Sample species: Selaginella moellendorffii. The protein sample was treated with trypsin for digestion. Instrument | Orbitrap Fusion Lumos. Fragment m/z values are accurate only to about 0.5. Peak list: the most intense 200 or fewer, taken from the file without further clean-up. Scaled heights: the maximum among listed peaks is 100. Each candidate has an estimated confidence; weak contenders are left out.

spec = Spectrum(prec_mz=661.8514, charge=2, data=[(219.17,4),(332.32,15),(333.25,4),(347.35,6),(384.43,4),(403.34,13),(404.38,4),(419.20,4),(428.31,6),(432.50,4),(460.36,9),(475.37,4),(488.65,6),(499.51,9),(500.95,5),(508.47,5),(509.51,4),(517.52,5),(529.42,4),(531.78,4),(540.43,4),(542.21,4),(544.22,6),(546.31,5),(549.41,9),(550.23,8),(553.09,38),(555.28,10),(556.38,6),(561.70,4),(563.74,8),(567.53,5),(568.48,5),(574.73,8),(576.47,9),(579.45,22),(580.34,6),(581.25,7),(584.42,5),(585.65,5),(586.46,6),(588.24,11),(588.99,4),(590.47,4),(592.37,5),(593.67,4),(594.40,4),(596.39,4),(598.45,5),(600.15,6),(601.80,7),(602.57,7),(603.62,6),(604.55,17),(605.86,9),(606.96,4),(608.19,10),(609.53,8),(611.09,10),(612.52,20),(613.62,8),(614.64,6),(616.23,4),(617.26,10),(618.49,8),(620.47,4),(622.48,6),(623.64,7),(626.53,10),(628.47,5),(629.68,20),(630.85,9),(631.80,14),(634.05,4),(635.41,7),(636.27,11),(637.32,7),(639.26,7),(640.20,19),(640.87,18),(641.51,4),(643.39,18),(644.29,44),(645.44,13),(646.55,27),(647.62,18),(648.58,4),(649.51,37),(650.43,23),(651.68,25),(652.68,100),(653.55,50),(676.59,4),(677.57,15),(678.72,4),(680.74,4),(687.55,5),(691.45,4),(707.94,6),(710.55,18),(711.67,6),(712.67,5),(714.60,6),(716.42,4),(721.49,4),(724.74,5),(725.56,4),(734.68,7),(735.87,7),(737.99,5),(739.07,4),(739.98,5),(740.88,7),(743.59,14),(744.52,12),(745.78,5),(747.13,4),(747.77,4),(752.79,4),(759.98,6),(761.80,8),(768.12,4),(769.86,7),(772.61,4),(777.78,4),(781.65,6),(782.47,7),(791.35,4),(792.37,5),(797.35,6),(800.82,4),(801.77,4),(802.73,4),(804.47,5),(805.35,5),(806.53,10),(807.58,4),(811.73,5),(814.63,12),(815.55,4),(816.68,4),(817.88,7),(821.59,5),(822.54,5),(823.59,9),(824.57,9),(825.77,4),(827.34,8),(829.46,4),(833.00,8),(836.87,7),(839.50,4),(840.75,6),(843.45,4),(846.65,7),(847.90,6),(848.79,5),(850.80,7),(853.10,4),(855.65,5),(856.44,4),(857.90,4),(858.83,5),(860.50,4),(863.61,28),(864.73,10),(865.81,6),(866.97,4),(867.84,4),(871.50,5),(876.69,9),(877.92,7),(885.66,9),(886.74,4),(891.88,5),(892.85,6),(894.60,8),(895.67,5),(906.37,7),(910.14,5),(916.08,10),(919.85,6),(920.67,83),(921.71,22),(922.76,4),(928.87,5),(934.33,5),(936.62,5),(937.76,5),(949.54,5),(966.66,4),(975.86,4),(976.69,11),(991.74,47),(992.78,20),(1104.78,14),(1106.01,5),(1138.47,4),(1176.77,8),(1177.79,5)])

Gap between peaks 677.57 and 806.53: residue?
The peaks are 128.96 apart, matching glutamate (E) with residue mass 129.04.

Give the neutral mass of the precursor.
1321.688 Da, obtained as 2 × (m/z − 1.00728).

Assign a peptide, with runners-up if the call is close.
AFLAGGETTQSLK
ID confidence: near certain

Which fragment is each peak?
y3 at 347.35; y4 at 475.37; y5 at 576.47; y6 at 677.57; y7 at 806.53; y8 at 863.61; y9 at 920.67; y10 at 991.74; y11 at 1104.78; y11++ at 553.09; y12++ at 626.53; b3 at 332.32; b4 at 403.34; b5 at 460.36; b6 at 517.52; b7 at 646.55; b10 at 976.69; b12 at 1176.77; b6-H2O at 499.51; b7-H2O at 628.47; parent-H2O++ at 652.68; b4 13C at 404.38; y6 13C at 678.72; y7 13C at 807.58; y8 13C at 864.73; y9 13C at 921.71; y10 13C at 992.78; b12 13C at 1177.79

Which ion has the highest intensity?
At m/z 652.68 the ion is parent-H2O++, which denotes the whole peptide after loss of water.